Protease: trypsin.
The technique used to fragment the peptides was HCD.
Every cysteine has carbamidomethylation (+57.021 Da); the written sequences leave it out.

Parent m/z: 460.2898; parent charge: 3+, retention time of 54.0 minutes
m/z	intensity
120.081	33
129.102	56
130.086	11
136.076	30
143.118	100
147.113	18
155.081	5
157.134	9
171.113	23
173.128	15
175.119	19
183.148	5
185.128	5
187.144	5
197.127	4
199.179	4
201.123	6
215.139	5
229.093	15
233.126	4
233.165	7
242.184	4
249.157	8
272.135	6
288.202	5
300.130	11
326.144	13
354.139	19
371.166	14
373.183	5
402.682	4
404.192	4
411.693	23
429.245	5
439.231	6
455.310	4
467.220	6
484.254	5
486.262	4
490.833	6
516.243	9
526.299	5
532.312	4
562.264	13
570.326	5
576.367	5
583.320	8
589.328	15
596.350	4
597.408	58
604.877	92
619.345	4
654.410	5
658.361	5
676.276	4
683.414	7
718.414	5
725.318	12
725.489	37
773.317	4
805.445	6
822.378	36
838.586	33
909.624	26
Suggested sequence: AVGGNAAIKPLVIR [99%]
Modifications: none
Formula: C62H111N19O16
Matched intensity: 45%
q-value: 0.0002
Neutral mass: 1377.848 Da
Order not fixed by the main ion series: G4-N5, I8-K9, P10-V12
Labelled peaks:
m/z 143.118: a2
m/z 157.134: int AI-CO
m/z 171.113: b2
m/z 175.119: y1
m/z 185.128: int AI
m/z 229.093: int GGN
m/z 242.184: int IK
m/z 288.202: y2
m/z 300.130: int GGNA
m/z 490.833: y9^2
m/z 576.367: y11^2
m/z 597.408: y5
m/z 604.877: y12^2
m/z 654.410: y13^2
m/z 838.586: y7
m/z 909.624: y8